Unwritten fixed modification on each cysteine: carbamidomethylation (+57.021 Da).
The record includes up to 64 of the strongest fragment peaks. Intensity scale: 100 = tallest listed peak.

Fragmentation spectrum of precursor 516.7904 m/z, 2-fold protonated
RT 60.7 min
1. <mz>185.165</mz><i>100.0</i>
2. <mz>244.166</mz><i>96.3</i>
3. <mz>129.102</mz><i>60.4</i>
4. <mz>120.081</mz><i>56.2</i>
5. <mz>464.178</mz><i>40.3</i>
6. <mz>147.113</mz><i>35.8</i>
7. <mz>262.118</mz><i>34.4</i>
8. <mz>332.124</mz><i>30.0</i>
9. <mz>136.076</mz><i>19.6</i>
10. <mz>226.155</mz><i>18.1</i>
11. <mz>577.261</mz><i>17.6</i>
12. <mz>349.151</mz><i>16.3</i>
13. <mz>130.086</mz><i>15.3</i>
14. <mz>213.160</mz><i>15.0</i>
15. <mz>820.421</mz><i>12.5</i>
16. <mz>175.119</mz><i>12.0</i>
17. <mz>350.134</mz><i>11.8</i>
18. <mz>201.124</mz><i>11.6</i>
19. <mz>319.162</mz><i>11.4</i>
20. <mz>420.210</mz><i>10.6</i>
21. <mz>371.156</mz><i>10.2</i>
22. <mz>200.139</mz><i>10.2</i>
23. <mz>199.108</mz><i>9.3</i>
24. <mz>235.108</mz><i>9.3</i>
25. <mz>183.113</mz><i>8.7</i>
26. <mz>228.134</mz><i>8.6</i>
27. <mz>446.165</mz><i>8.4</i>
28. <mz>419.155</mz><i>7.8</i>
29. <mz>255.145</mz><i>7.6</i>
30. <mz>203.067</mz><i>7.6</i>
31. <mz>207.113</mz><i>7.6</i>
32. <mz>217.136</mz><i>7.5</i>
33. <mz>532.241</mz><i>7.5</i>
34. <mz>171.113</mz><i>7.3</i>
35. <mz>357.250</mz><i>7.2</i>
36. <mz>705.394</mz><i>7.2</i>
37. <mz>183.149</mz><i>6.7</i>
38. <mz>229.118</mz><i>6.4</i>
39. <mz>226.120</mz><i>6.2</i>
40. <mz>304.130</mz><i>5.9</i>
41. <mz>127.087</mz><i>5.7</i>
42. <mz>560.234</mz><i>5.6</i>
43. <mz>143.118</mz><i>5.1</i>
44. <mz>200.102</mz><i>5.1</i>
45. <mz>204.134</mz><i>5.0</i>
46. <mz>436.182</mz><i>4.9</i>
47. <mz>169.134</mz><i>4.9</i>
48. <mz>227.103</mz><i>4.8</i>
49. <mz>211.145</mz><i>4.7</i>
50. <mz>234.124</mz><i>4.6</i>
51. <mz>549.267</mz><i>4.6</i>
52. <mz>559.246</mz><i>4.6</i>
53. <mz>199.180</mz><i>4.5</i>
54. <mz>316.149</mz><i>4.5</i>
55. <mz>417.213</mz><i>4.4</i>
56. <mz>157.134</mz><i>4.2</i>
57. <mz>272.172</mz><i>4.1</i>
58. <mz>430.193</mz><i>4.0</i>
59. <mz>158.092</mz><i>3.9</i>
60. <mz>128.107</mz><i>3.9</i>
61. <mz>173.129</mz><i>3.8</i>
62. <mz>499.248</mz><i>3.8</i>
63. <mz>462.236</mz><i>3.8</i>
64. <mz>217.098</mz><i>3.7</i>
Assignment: VLDSFNIPK - 99%
Modifications: none
Formula: C48H77N11O14
Calculated mass: 1031.5651 Da
Error: +1.1 ppm
Explained intensity: 60%
Backbone bonds with an ion: 5 of 8
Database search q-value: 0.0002
Protein match: Nitroreductase family protein (TDE_0708, Q73PT8)
Position in protein: 133-141
Measured neutral mass: 1031.566 Da
Interpreted peaks:
120.081  imm. F
129.102  y1-H2O
130.086  y1-NH3
147.113  y1
185.165  a2
213.160  b2
226.155  y2-H2O
244.166  y2
316.149  internal LDS
332.124  internal DSF-H2O
349.151  internal SFN
350.134  internal DSF
357.250  y3
462.236  internal SFNI
464.178  internal DSFN
705.394  y6
820.421  y7

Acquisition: Species of origin: Treponema denticola ATCC 35405. Enzymatic digestion was performed using trypsin. Mass spectrometer used: Q Exactive.